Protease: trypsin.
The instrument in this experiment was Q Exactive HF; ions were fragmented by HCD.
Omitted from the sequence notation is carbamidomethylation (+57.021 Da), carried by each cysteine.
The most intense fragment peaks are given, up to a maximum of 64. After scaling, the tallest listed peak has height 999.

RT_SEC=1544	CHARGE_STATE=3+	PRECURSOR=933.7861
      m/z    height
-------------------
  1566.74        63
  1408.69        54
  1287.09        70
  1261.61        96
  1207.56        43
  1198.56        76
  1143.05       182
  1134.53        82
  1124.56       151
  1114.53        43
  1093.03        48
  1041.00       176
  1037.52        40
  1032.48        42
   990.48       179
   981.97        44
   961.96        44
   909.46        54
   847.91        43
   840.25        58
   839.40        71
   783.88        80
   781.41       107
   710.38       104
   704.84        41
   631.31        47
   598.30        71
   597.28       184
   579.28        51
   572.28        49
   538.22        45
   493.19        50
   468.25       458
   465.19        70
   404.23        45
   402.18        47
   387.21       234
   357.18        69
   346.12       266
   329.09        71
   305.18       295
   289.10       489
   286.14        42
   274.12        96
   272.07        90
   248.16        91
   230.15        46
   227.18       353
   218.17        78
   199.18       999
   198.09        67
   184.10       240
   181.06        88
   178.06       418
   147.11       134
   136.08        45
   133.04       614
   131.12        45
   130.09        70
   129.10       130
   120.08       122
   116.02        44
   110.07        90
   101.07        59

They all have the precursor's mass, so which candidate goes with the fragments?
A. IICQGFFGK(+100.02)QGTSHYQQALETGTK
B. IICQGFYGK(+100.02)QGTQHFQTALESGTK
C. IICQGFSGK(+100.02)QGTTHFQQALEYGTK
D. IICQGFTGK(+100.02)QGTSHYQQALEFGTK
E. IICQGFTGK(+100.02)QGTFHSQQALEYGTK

IICQGFTGK(+100.02)QGTFHSQQALEYGTK (E). How many b and y ions does each candidate match? 10 for A, 10 for B, 16 for C, 17 for D and 26 for E.

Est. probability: 99%
Interpreted peaks:
y1	147.11
y2	248.16
y3	305.18
y4	468.25
y5	597.28
y6	710.38
y7	781.41
y8	909.46
y9	1037.52
y10	1124.56
y11	1261.61
y11++	631.31
y12	1408.69
y12++	704.84
y14	1566.74
y14++	783.88
y15++	847.91
y16++	961.96
y17++	990.48
y18++	1041.00
y19++	1114.53
y20++	1143.05
y22++	1287.09
b2	227.18
b3	387.21
b5	572.28
y1-H2O	129.10
y1-NH3	130.09
y2-H2O	230.15
y5-H2O	579.28
y15-NH3++	839.40
y17-NH3++	981.97
y18-NH3++	1032.48
y20-NH3++	1134.53
y21-NH3++	1198.56
b19-H2O++	1093.03
a2	199.18
internal-IC	274.12
internal-GK(+100.02)	286.14
internal-CQ	289.10
internal-CQG	346.12
internal-K(+100.02)Q	357.18
internal-ICQ	402.18
internal-CQGF	493.19
immonium Q	101.07
immonium H	110.07
immonium F	120.08
immonium C(cam)	133.04
immonium Y	136.08